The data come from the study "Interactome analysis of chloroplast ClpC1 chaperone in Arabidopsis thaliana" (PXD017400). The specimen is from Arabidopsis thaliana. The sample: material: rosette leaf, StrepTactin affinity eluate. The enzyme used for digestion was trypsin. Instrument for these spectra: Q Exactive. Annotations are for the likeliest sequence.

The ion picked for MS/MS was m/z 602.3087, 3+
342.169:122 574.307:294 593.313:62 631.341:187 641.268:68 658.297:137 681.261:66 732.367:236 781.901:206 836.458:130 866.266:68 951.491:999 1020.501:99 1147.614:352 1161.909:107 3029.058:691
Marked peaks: 574.307: y10^2, 641.268: b6-NH3, 658.297: b6, 732.367: y13^2, 781.901: y14^2, 836.458: y7, 951.491: y8, 1147.614: y10
Call: NQVAMNPVN[Deamidated]TVFDAKR
ID confidence: very likely
Also possible: none close
Modified residues: deamidation on N9
Mass error: +5.8 ppm
Intensity explained: 63%
Bond coverage: 5 of 15
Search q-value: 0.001
Order taken from the database: N1-Q2, A4-N6, P7-V8, T10-R16